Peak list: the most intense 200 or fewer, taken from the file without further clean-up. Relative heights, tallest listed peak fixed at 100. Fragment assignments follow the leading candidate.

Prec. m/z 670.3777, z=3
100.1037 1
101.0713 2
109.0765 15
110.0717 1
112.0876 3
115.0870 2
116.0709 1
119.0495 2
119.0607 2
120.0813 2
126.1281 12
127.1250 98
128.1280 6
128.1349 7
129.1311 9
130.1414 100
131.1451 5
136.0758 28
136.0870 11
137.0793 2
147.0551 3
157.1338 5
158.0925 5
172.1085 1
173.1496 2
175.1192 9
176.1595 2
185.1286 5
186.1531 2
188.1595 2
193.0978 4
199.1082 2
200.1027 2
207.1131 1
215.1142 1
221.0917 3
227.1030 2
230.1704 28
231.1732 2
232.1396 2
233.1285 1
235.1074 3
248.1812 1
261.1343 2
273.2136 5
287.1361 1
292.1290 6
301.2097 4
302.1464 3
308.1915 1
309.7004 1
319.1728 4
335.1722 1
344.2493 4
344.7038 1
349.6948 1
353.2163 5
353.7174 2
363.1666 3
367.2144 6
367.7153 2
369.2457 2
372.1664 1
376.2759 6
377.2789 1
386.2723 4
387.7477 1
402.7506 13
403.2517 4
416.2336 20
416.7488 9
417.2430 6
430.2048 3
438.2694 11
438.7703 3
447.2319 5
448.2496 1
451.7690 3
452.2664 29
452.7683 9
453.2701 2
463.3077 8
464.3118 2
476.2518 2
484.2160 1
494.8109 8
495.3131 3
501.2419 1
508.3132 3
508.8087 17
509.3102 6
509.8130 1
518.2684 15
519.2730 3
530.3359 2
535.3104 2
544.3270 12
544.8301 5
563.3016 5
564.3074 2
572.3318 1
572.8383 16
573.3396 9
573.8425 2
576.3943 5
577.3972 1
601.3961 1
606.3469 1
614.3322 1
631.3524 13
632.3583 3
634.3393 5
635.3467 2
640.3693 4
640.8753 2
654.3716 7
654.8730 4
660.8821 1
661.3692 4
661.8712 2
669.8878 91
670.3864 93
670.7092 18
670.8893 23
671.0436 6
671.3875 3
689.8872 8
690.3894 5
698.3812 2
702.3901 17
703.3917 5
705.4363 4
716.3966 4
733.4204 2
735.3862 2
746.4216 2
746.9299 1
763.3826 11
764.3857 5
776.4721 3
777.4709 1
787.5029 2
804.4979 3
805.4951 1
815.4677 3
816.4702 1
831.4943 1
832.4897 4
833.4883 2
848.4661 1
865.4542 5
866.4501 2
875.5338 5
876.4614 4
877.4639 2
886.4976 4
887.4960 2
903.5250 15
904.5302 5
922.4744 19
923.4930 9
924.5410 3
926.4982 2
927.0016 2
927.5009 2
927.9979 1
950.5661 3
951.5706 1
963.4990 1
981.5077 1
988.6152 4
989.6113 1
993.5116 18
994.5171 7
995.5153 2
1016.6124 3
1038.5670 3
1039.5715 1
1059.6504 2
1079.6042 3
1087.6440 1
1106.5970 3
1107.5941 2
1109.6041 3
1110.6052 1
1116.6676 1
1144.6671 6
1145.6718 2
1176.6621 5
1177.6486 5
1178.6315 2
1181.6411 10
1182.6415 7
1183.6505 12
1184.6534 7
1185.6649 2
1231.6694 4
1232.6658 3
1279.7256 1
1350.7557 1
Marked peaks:
  175.1192 y1+
  232.1396 y2+
  319.1728 y3+
  447.2319 y4+
  518.2684 y5+
  631.3524 y6+
  702.3901 y7+
  865.4542 y8+
  922.4744 y9+
  993.5116 y10+
  1106.5970 y11+
  386.2723 b1+
  733.4204 b4+
  367.2144 b4++
  832.4897 b5+
  416.7488 b5++
  903.5250 b6+
  452.2664 b6++
  1016.6124 b7+
  508.8087 b7++
  1087.6440 b8+
  544.3270 b8++
  1144.6671 b9+
  572.8383 b9++
  654.3716 b10++
  689.8872 b11++
  158.0925 y1-NH3+
  215.1142 y2-NH3+
  302.1464 y3-NH3+
  430.2048 y4-NH3+
  501.2419 y5-NH3+
  614.3322 y6-NH3+
  716.3966 b4-NH3+
  815.4677 b5-NH3+
  886.4976 b6-NH3+
  804.4979 a5+
  875.5338 a6+
  988.6152 a7+
  1059.6504 a8+
  1116.6676 a9+
  157.1338 AI-CO internal
  172.1085 AQ-CO internal
  185.1286 AI internal
  193.0978 GY-CO internal
  200.1027 AQ internal
  207.1131 YA-CO internal
  221.0917 GY internal
  235.1074 YA internal
  287.1361 AQS internal
  292.1290 AGY internal
  363.1666 AGYA internal
  101.0713 immonium Q
  112.0876 immonium R-NH3
  136.0758 immonium Y
  230.1704 tag ion
  126.1281 reporter
  127.1250 reporter
  128.1280 reporter
  128.1349 reporter
  129.1311 reporter
  130.1414 reporter
  131.1451 reporter
  137.0793 immonium Y 13C
  231.1732 tag ion 13C
  367.7153 b4++ 13C
  452.7683 b6++ 13C
  453.2701 b6++ 13C2
  509.3102 b7++ 13C
  509.8130 b7++ 13C2
  519.2730 y5+ 13C
  544.8301 b8++ 13C
  573.3396 b9++ 13C
  573.8425 b9++ 13C2
  632.3583 y6+ 13C
  654.8730 b10++ 13C
  690.3894 b11++ 13C
  703.3917 y7+ 13C
  805.4951 a5+ 13C
  816.4702 b5-NH3+ 13C
  833.4883 b5+ 13C
  866.4501 y8+ 13C
  887.4960 b6-NH3+ 13C
  904.5302 b6+ 13C
  989.6113 a7+ 13C
  994.5171 y10+ 13C
  995.5153 y10+ 13C2
  1107.5941 y11+ 13C
  1145.6718 b9+ 13C
Top hit: [TMT6plex]-RPYSVAIAGYALAQSGR
Chance of being right: 99%
Could also be: nothing close
Chemical formula: C87[13C]4H146N25[15N]O25 | Theoretical neutral mass: 2008.1057 Da | Mass error: +2.8 ppm | Backbone bonds with an ion: 14 of 16 | Protein: Complement C3 (C3, A0ABI8ASK7) | Residues: 1186-1202 | Order taken from the database: P2-S4

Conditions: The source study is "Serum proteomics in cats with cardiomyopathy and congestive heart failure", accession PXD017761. Sample: Felis catus. Experimental condition: material: serum. Peptides were produced with trypsin as the protease. The instrument in this experiment was Q Exactive.